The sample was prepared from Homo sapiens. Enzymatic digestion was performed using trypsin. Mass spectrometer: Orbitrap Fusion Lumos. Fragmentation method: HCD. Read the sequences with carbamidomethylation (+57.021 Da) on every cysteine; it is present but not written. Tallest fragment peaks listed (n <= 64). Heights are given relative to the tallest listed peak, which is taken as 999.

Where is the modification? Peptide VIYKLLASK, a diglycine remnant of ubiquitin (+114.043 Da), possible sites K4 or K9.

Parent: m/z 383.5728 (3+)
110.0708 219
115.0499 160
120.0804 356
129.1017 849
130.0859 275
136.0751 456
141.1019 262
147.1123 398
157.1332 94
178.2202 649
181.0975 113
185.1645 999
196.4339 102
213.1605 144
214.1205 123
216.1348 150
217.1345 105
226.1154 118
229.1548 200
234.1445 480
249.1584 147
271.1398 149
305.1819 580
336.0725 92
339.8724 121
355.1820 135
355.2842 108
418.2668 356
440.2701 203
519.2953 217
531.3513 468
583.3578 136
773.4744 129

When tested against y(2) at 234.1445, y(3) at 305.1819 and y(5) at 531.3513, the placement at K4 holds and the placement at K9 does not. The modification lies on K4, hence VIYK[+114.0429]LLASK.

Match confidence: confident
Peak annotations: y(1)-H2O = 129.10, y(1)-NH3 = 130.09, Y immonium = 136.08, y(1) = 147.11, a(2) = 185.16, b(2) = 213.16, y(2)-H2O = 216.13, y(2) = 234.14, y(3) = 305.18, y(4) = 418.27, IYK[+114.0429] internal = 519.30, y(5) = 531.35